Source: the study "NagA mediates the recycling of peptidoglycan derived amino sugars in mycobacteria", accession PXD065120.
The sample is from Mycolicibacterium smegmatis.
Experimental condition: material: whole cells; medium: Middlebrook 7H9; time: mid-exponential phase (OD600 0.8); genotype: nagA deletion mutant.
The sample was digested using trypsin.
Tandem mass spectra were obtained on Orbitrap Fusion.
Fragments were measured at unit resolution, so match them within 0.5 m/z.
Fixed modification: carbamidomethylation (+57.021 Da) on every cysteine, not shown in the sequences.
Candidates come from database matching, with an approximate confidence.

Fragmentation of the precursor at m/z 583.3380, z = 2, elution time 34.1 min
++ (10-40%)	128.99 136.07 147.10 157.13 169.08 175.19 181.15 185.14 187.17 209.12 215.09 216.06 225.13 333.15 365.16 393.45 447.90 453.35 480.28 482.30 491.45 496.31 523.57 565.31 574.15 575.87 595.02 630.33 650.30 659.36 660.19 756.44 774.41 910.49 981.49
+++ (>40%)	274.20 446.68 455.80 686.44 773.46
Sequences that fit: {"ALAHSGILEVR": 0.99}
PTMs: none
Elemental formula: C51H88N16O15
Precursor error: -0.1 ppm
Matched intensity: 63%
Bonds covered: 7 of 10
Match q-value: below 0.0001
From protein: GntR family transcriptional regulator (MSMEI_2725, I7FKA9)
Protein positions: 57-67
Observed mass: 1164.661 Da
Annotation: 157.13 a2 or y1-H2O, 175.19 y1, 185.14 b2, 274.20 y2, 365.16 a4, 446.68 b9^2+ or y8-H2O^2+, 455.80 y8^2+, 480.28 b5, 491.45 y9^2+, 496.31 b10^2+, 574.15 parent-H2O^2+, 650.30 b7, 686.44 y6, 756.44 y7-NH3, 773.46 y7, 774.41 y7 M+1, 910.49 y8, 981.49 y9